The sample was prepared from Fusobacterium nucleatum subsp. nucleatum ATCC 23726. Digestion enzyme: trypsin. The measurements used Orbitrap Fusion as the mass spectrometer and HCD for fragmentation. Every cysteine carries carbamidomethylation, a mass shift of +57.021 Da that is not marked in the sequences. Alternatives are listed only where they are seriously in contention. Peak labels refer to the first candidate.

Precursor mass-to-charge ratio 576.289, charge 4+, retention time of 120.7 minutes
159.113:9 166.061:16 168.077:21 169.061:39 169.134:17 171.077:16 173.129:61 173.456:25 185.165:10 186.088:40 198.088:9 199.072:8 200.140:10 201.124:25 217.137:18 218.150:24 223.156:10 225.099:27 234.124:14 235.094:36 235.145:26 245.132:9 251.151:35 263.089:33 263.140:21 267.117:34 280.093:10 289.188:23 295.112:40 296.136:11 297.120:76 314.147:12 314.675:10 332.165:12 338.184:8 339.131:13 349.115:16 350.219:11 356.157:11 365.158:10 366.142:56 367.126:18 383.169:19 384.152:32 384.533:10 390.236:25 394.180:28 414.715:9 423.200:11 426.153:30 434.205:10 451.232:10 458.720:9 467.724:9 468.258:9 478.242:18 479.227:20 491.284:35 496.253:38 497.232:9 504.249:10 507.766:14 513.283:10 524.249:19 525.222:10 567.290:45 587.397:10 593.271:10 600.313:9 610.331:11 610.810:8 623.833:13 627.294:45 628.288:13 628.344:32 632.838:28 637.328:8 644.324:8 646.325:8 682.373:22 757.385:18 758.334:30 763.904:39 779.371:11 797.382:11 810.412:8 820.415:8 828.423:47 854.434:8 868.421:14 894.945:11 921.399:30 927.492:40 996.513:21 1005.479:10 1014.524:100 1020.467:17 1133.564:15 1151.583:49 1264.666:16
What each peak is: 218.15: y2 | 289.19: y3 | 390.24: y4 | 491.28: y5 | 628.34: y6 | 314.68: y6^2 | 757.39: y7 | 828.42: y8 | 414.72: y8^2 | 927.49: y9 | 1014.52: y10 | 507.77: y10^2 | 1151.58: y11 | 384.53: y11^3 | 1264.67: y12 | 632.84: y12^2 | 682.37: y13^2 | 763.90: y14^2 | 894.95: y16^2 | 186.09: b2 | 314.15: b3 | 200.14: y2-H2O | 201.12: y2-NH3 | 610.33: y6-H2O | 810.41: y8-H2O | 996.51: y10-H2O | 567.29: y11-H2O^2 | 623.83: y12-H2O^2 | 820.42: y15-H2O^2 | 168.08: b2-H2O | 169.06: b2-NH3 | 296.14: b3-H2O | 297.12: b3-NH3 | 383.17: b4-H2O | 384.15: b4-NH3 | 496.25: b5-H2O | 497.23: b5-NH3 | 627.29: b6-H2O | 758.33: b7-H2O | 921.40: b8-H2O | 1020.47: b9-H2O | 217.14: internal LM-CO | 223.16: internal IH-CO | 225.10: internal HS | 235.09: internal MM-CO | 235.15: internal YV-CO | 245.13: internal LM | 251.15: internal IH | 263.09: internal MM | 263.14: internal YV | 267.12: internal MY-CO | 295.11: internal MY | 332.17: internal SLM | 338.18: internal IHS | 350.22: internal VIH | 394.18: internal MYV | 426.15: internal MMY | 513.28: internal YVIH | 525.22: internal MMYV
Leading candidate: QGQSLMMYVIHSVAEHTTAAK
Confidence in the match: 99%
Modifications: none | Calculated monoisotopic mass: 2301.1246 Da | Intensity explained: 72% | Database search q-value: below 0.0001 | From protein: FAD dependent oxidoreductase (fixC, D5REM2) | Residues: 399-419 | Protein's organism: Fusobacterium nucleatum | Residues the ladder does not order: Q1-G2, S4-L5, A20-K21